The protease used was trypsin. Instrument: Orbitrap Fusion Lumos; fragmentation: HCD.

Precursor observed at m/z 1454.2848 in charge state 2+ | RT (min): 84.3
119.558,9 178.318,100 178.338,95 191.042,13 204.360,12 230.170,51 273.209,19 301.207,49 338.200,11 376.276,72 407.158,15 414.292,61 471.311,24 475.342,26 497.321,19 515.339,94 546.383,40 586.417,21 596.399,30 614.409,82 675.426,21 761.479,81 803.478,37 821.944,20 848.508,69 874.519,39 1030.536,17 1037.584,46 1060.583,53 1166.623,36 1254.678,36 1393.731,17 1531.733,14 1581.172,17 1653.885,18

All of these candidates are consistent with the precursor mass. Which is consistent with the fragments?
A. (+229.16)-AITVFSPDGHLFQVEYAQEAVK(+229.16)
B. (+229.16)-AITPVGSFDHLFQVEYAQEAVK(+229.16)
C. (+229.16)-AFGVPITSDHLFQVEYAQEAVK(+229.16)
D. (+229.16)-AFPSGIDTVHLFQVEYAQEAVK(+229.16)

The answer is (+229.16)-AITVFSPDGHLFQVEYAQEAVK(+229.16), option A. Matched b and y ion counts: 20 for A, 15 for B, 13 for C and 13 for D.

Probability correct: 99%
Labelled peaks: 376.28 [y(1)], 475.34 [y(2)], 546.38 [y(3)], 675.43 [y(4)], 803.48 [y(5)], 874.52 [y(6)], 1037.58 [y(7)], 1166.62 [y(8)], 1393.73 [y(10)], 1653.89 [y(12)], 1030.54 [y(16)^2], 301.21 [b(1)], 414.29 [b(2)], 515.34 [b(3)], 614.41 [b(4)], 761.48 [b(5)], 848.51 [b(6)], 1060.58 [b(8)], 1254.68 [b(10)], 821.94 [b(13)^2], 497.32 [b(3)-H2O], 596.40 [b(4)-H2O], 273.21 [a(1)], 586.42 [a(4)], 230.17 [cleaved tag]